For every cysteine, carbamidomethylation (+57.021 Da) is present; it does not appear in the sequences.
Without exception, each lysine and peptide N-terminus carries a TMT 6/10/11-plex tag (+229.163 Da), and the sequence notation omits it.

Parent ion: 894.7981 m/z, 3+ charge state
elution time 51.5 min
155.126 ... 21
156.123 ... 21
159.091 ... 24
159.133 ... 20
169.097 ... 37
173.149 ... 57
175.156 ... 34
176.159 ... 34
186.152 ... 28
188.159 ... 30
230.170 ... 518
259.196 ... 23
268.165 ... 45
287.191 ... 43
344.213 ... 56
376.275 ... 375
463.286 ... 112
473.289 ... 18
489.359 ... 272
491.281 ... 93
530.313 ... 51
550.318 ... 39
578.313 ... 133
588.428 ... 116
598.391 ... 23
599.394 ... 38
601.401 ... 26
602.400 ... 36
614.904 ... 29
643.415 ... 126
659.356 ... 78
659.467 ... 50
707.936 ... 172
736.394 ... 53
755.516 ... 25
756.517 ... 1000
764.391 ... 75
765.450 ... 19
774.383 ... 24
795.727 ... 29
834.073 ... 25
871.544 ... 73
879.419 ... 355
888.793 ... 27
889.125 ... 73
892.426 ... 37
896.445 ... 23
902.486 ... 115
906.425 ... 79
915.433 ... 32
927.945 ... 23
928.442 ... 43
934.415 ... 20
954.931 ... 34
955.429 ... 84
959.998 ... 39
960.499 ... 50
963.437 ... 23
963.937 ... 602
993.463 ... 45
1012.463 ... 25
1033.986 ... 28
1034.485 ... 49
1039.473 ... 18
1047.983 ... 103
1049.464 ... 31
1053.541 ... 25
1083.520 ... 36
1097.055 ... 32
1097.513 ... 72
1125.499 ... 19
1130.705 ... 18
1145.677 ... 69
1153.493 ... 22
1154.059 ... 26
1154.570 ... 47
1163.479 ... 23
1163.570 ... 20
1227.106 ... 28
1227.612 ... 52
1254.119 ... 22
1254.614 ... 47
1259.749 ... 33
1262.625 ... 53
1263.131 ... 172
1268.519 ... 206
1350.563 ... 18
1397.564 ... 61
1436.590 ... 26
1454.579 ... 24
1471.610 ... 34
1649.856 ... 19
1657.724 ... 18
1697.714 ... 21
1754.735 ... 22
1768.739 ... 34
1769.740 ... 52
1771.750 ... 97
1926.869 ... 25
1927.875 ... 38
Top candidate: GGFSWDNCDEGKDPAVIK
Estimated probability: 99%
Molecular formula: C110[13C]12H187N26[15N]3O36S
Calculated mass: 2681.3728 Da
Share of listed intensity explained: 77%
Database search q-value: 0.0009
Measured neutral mass: 2681.372 Da
Peptide ends: one end was not made by the enzyme
Labelled peaks: 376.28: y1 | 489.36: y2 | 588.43: y3 | 659.47: y4 | 756.52: y5 | 871.54: y6 | 614.90: y7++ | 643.42: y8++ | 707.94: y9++ | 765.45: y10++ | 902.49: y12++ | 960.00: y13++ | 287.19: b1 | 344.21: b2 | 491.28: b3 | 578.31: b4 | 764.39: b5 | 879.42: b6 | 993.46: b7 | 1153.49: b8 | 1268.52: b9 | 1397.56: b10 | 1454.58: b11 | 906.43: b12++ | 1926.87: b13 | 963.94: b13++ | 1012.46: b14++ | 1047.98: b15++ | 1097.51: b16++ | 1154.06: b17++ | 954.93: b13-H2O++ | 955.43: b13-NH3++ | 1039.47: b15-NH3++ | 259.20: a1 | 463.29: a3 | 550.32: a4 | 736.39: a5 | 1125.50: a8 | 888.79: precursor-H2O+++ | 889.13: precursor-NH3+++ | 169.10: int(PA) | 268.17: int(PAV) | 473.29: int(KD) | 530.31: int(GKD) | 659.36: int(DEGK) | 159.09: immonium W | 230.17: whole tag | 960.50: y13++ M+1 | 1154.57: b17++ M+1 | 1927.88: b13 M+1

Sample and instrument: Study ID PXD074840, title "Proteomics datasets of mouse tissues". Source organism: Mus musculus. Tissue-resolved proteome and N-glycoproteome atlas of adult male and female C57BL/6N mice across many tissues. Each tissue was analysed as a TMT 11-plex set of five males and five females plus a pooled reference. The enzyme used for digestion was trypsin. The mass spectrometer used was Orbitrap Exploris 240, with HCD as the fragmentation method.